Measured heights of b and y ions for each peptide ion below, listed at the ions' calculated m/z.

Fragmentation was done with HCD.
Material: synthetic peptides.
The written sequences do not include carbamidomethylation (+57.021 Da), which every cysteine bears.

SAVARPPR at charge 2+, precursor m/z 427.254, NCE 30
159.076 (rel. 645) b2
175.119 (rel. 996) y1
243.145 (rel. 45) b5++
258.145 (rel. 553) b3
272.172 (rel. 130) y2
298.685 (rel. 125) y5++
329.182 (rel. 74) b4
348.219 (rel. 238) y6++
369.224 (rel. 999) y3
383.738 (rel. 119) y7++
485.283 (rel. 617) b5
525.326 (rel. 58) y4
596.363 (rel. 173) y5
695.431 (rel. 56) y6

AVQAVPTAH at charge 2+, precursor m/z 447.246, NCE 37
156.077 (rel. 868) y1
171.113 (rel. 230) b2
213.111 (rel. 146) y4++
227.114 (rel. 459) y2
299.171 (rel. 306) b3
328.162 (rel. 165) y3
370.208 (rel. 74) b4
425.214 (rel. 999) y4
524.283 (rel. 106) y5
595.320 (rel. 52) y6
723.378 (rel. 13) y7

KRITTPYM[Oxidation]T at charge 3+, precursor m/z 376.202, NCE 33
120.066 (rel. 999) y1
199.647 (rel. 18) b3++
250.171 (rel. 59) b4++
267.101 (rel. 107) y2
285.203 (rel. 88) b2
300.695 (rel. 300) b5++
349.221 (rel. 889) b6++
398.287 (rel. 56) b3
430.753 (rel. 624) b7++
499.335 (rel. 89) b4
600.383 (rel. 375) b5
697.436 (rel. 24) b6
860.499 (rel. 141) b7

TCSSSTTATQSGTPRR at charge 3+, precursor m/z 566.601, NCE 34
175.119 (rel. 33) y1
262.086 (rel. 130) b2
401.220 (rel. 17) y7++
451.744 (rel. 36) y8++
487.262 (rel. 47) y9++
537.786 (rel. 86) y10++
588.310 (rel. 151) y11++
631.826 (rel. 180) y12++
673.374 (rel. 20) y6
675.342 (rel. 317) y13++
718.858 (rel. 999) y14++
798.873 (rel. 97) y15++

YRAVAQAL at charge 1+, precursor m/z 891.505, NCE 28
320.172 (rel. 765) b2
391.209 (rel. 270) b3
490.277 (rel. 607) b4
561.314 (rel. 519) b5
689.373 (rel. 711) b6
760.410 (rel. 999) b7

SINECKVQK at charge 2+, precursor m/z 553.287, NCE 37
147.113 (rel. 630) y1
201.123 (rel. 818) b2
275.171 (rel. 231) y2
315.166 (rel. 180) b3
331.686 (rel. 67) y5++
374.240 (rel. 351) y3
396.208 (rel. 50) y6++
444.209 (rel. 126) b4
453.229 (rel. 293) y7++
480.234 (rel. 82) b8++
502.335 (rel. 196) y4
662.365 (rel. 572) y5
791.408 (rel. 366) y6
905.451 (rel. 999) y7
959.461 (rel. 42) b8